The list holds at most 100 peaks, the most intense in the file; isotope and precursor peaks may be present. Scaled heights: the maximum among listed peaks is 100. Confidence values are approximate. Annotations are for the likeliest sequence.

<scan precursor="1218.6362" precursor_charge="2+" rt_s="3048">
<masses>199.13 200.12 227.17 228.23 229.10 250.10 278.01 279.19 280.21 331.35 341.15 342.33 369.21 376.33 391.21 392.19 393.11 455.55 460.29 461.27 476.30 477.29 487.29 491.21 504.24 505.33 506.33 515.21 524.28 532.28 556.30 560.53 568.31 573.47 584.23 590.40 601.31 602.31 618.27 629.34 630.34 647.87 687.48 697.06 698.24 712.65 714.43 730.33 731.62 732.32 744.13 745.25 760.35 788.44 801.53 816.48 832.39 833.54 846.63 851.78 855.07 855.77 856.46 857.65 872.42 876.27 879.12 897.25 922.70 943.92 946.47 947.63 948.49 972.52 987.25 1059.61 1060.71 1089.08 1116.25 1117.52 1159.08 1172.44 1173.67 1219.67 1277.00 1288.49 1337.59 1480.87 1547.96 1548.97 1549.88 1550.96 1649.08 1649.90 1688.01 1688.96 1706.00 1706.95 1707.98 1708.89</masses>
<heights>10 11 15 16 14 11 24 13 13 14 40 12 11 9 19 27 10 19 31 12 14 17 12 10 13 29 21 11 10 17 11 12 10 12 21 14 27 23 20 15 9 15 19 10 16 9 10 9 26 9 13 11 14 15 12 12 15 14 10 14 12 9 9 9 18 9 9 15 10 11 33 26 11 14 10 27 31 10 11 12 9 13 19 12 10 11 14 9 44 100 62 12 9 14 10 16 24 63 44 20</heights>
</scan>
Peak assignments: 1547.96 y14 | 341.15 b3 | 946.47 y9 | 460.29 y4 | 601.31 b5-NH3 | 1059.61 y10 | 731.62 b6 | 1706.00 y16 | 618.27 b5 | 872.42 b8-NH3 | 629.34 y6-NH3 | 788.44 b7 | 227.17 b2 | 331.35 y3 | 760.35 y7 | 476.30 a4 | 590.40 a5 | 504.24 b4 | 461.27 y4 isotope | 487.29 b4-NH3 | 714.43 b6-NH3 | 199.13 a2
Proposed peptide: LLNYNIGTPDYILDANSVEAIK
Posterior probability: 0.99
Molecular formula: C110H174N26O36 | Monoisotopic mass: 2435.2584 Da | Precursor error: -0.2 ppm | Precursor neutral mass: 2435.258 Da

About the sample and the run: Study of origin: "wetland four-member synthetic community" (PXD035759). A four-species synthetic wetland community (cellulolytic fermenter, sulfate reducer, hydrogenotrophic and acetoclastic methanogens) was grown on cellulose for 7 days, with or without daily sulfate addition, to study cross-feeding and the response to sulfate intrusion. Conditions of this sample: organism: Ruminiclostridium cellulolyticum + Desulfovibrio vulgaris + Methanospirillum hungatei + Methanosaeta concilii; strain: H10 + Hildenborough + JF-1 + GP6; material: cells (quad-culture cell pellet); medium: modified VM medium with 10 g/L cellulose. The protease used was trypsin. The instrument in this experiment was LTQ Orbitrap Elite; ions were fragmented by HCD. Fragment tolerance: 0.5 m/z.